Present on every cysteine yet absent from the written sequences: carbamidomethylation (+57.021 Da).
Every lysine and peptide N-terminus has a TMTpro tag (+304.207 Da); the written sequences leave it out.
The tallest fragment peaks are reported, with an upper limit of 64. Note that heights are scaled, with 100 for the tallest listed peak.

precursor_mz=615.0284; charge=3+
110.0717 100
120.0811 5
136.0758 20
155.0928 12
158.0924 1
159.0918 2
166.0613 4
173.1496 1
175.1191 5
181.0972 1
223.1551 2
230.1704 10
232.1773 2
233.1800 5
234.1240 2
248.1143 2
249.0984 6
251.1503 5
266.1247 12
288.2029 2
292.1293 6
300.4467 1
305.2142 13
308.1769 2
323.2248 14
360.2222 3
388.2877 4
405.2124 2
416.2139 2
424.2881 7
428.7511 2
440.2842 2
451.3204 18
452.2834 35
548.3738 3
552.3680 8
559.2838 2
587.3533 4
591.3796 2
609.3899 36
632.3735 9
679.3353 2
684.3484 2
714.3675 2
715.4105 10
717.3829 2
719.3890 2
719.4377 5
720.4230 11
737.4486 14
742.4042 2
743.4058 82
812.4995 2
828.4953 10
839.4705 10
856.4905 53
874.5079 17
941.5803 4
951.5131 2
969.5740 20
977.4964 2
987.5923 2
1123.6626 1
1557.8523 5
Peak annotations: 110.0717: immonium H, 120.0811: immonium F, 136.0758: immonium Y, 223.1551: internal IH-CO, 251.1503: internal IH, 266.1247: internal HQ, 292.1293: internal YQ, 305.2142: whole tag, 360.2222: y4-H2O++, 405.2124: internal YQL, 424.2881: a1, 428.7511: y5-H2O++, 451.3204: y1, 452.2834: b1, 552.3680: y2, 587.3533: a2, 591.3796: y3-H2O, 609.3899: y3, 715.4105: a3, 719.4377: y4-H2O, 720.4230: y4-NH3, 737.4486: y4, 743.4058: b3, 828.4953: a4, 839.4705: b4-NH3, 856.4905: b4, 874.5079: y5, 941.5803: a5, 969.5740: b5, 987.5923: y6
First choice: FYQLIHQGTK
Estimated confidence: very strong, 99%
Elemental formula: C74[13C]14H137N17[15N]4O21
Theoretical neutral mass: 1842.0649 Da
Precursor error: -0.8 ppm
Intensity explained: 81%
Backbone bonds with an ion: 8 of 9
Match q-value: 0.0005
Protein match: Glucose-6-phosphate isomerase (GPI, P06744)
Protein positions: 391-400
Protein's organism: Homo sapiens
Observed mass: 1842.063 Da
Order not fixed by the main ion series: Y2-Q3

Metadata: Organism(s): Homo sapiens. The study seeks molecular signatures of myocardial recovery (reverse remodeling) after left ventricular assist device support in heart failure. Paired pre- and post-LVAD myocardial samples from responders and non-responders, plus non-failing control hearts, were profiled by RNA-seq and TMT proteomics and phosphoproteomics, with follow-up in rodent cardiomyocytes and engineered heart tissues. The sample was digested using trypsin. The instrument used was Q Exactive HF-X. The software merged each recognised isotope cluster into one peak at charge 1.